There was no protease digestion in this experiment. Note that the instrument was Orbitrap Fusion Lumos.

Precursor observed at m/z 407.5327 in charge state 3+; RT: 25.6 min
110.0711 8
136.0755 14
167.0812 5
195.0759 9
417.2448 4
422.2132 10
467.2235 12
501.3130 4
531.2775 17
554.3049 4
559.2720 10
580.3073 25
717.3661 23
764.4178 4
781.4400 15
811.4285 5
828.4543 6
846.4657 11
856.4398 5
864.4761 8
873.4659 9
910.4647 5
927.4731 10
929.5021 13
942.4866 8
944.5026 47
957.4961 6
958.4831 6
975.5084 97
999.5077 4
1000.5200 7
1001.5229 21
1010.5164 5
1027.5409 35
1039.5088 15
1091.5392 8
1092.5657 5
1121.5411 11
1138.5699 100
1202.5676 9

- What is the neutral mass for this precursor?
  First m/z − 1.00728, then × 3: 1219.576 Da.

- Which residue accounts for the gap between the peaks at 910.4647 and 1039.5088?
  The gap equals 129.0441 and corresponds to glutamate (E), which has a residue mass of 129.0426.

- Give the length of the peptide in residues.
  9 residues long.

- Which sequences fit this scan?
  1) EM[+15.9949]ARHLREY	99%

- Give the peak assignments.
  y3+ (467.2235) | y4+ (580.3073) | y5+ (717.3661) | y6+ (873.4659) | y7+ (944.5026) | y8+ (1091.5392) | b7+ (910.4647) | b8+ (1039.5088) | y6-NH3+ (856.4398) | y7-NH3+ (927.4731) | y8-CH4SO+ (1027.5409) | b7-CH4SO+ (846.4657) | b8-CH4SO+ (975.5084) | imm H (110.0711) | imm Y (136.0755)

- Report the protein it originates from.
  Alpha-internexin (INA, Q16352, Homo sapiens), residues 371 to 379 (other genes whose proteins hold it: 4).